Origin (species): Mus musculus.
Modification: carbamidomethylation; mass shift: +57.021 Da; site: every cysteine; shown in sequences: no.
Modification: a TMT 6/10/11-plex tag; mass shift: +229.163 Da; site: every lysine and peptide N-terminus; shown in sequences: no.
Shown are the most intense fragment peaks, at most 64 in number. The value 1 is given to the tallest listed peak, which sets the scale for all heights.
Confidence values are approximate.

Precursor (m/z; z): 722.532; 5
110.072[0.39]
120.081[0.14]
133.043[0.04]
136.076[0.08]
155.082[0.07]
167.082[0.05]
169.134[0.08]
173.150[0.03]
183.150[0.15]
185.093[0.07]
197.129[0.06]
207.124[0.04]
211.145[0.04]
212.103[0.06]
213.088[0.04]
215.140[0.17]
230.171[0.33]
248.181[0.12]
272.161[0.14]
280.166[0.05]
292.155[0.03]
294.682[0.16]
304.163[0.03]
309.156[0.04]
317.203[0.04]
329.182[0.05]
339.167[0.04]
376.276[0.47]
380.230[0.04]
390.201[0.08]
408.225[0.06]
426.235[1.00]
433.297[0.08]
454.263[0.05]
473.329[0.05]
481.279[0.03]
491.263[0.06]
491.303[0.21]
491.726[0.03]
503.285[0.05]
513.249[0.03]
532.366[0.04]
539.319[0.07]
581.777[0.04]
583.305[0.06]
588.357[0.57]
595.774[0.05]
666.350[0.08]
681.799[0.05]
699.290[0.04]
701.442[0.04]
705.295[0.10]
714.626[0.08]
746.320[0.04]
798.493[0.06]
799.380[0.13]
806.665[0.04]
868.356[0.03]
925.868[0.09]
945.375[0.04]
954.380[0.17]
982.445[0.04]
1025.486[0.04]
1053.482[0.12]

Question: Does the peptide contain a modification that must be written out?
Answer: Yep: phosphorylation on S8.

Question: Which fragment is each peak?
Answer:
m/z 376.276: y1
m/z 491.303: y2
m/z 588.357: y3
m/z 294.682: y3^2
m/z 701.442: y4
m/z 798.493: y5
m/z 317.203: b1
m/z 454.263: b2
m/z 583.305: b3
m/z 292.155: b3^2
m/z 799.380: b5
m/z 982.445: b8-98
m/z 491.726: b8-98^2
m/z 1053.482: b9-98
m/z 595.774: b10-98^2
m/z 681.799: b12-98^2
m/z 746.320: b13-98^2
m/z 868.356: b15-98^2
m/z 925.868: b16-98^2
m/z 954.380: b17-98^2
m/z 155.082: internal GP
m/z 169.134: internal PV-28
m/z 183.150: internal PL-28
m/z 185.093: internal PD-28
m/z 197.129: internal PV
m/z 211.145: internal PL
m/z 213.088: internal PD
m/z 110.072: H immonium
m/z 120.081: F immonium
m/z 230.171: cleaved tag

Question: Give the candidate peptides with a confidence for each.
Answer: SHETDGGS(+79.97)AHGDEEDDGPHFEPVVPLPDK (fairly confident); or SHET(+79.97)DGGSAHGDEEDDGPHFEPVVPLPDK (doubtful)

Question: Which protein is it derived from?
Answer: E3 SUMO-protein ligase RanBP2 (Ranbp2, Q9ERU9), residues 1147 to 1175.

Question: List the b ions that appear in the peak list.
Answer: b1, b2, b3 and b5.

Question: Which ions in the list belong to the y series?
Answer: y1, y2, y3, y4 and y5.

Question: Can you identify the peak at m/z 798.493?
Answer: m/z 798.493 is y5: the last 5 residues (PLPDK), charge 1+.